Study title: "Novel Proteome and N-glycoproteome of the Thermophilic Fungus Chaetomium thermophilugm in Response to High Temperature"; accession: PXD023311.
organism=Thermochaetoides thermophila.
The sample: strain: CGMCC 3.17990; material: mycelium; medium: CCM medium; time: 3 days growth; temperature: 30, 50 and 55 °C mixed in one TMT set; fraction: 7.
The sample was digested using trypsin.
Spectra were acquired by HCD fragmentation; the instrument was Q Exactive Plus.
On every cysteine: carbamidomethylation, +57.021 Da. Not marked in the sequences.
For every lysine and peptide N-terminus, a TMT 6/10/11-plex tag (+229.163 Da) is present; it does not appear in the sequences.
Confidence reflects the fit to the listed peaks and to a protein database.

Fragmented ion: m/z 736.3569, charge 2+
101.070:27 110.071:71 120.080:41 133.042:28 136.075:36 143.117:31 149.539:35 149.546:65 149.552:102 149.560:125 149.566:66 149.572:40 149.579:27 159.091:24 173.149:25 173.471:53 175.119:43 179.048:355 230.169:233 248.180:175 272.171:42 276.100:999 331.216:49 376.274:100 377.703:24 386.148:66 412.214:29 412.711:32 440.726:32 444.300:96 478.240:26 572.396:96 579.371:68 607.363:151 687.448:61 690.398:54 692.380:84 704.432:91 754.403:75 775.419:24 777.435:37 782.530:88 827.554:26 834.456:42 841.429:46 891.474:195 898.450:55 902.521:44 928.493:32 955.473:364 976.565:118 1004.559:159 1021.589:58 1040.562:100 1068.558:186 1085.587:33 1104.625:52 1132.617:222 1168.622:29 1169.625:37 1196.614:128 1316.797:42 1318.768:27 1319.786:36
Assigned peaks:
| m/z | ion |
|---|---|
| 276.10 | y2 |
| 955.47 | b7 |
| 179.05 | y1 |
| 230.17 | whole tag |
| 1132.62 | b9-CH4SO |
| 891.47 | b7-CH4SO |
| 1068.56 | b8 |
| 1004.56 | b8-CH4SO |
| 607.36 | b3 |
| 1196.61 | b9 |
| 1040.56 | a8 |
| 444.30 | b2 |
| 754.40 | b4 |
| 579.37 | a3 |
| 386.15 | y3-H2O |
| 898.45 | b6 |
| 690.40 | b4-CH4SO |
| 331.22 | b1 |
| 841.43 | b5 |
| 834.46 | b6-CH4SO |
| 777.44 | b5-CH4SO |
| 1169.63 | a9 iso1 |
| 136.08 | immonium Y |
| 1168.62 | a9 |
| 133.04 | immonium C(cam) |
| 101.07 | immonium Q |
Best hit: TLYM(ox)SGGIQPC
Probability correct: 99%
Modified residues: oxidation on M4
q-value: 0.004
Protein's organism: Chaetomium thermophilum
Neutral mass: 1470.699 Da
Specificity: one end was not made by the enzyme